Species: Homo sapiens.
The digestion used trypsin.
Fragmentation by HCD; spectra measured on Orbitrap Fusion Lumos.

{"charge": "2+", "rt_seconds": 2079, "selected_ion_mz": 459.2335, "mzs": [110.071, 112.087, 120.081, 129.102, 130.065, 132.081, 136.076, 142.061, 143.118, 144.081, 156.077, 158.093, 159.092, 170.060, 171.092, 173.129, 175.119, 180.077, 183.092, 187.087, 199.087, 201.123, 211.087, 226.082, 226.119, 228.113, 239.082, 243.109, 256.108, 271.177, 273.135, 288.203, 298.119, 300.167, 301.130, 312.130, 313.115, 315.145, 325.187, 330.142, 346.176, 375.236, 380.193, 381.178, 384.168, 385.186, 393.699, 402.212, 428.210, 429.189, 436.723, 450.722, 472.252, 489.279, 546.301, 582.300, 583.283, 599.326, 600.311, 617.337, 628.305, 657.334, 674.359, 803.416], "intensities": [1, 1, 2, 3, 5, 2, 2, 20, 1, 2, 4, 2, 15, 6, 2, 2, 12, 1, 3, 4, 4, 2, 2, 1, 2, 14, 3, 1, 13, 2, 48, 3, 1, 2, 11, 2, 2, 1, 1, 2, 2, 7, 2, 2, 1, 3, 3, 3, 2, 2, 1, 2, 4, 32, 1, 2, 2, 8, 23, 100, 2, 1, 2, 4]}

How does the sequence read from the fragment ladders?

With m/z 459.2335 and charge 2+, the precursor has a neutral mass of 916.452 Da.

Reading from the C-terminal end, the y series starts at water plus a proton (19.018):
y1 175.119: +156.101 = R
y2 288.203: +113.084 = L/I
y3 375.236: +87.033 = S
y4 489.279: +114.043 = N
y5 617.337: +128.058 = Q
y6 803.416: +186.079 = W
Gap between the last y ion and the whole peptide (MH+): 114.04 = G with the terminal +57.02

b series, read from the N-terminus, beginning at a proton (1.007):
b2 301.130: +300.123 = tentatively H + Y, or N + W, order unknown
b3 429.189: +128.059 = Q

The peptide assignment is [+57.0215]-GWQNSIR, for which the calculated mass is 916.452 Da. These steps cannot tell L from I.

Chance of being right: 0.85
Ion assignments: y1 at 175.12; y2 at 288.20; y3 at 375.24; y4 at 489.28; y5 at 617.34; y6 at 803.42; y6²⁺ at 402.21; b2 at 301.13; b3 at 429.19; y1-NH3 at 158.09; y2-NH3 at 271.18; y4-NH3 at 472.25; y5-H2O at 599.33; y5-NH3 at 600.31; y5-H2O²⁺ at 300.17; y6-NH3²⁺ at 393.70; a2 at 273.14; prec-NH3²⁺ at 450.72; int. SI-CO at 173.13; int. SI at 201.12; int. QN at 243.11; int. QNS-H2O at 312.13; int. WQ at 315.15; int. QNS at 330.14; immonium R-NH3 at 112.09; immonium W at 159.09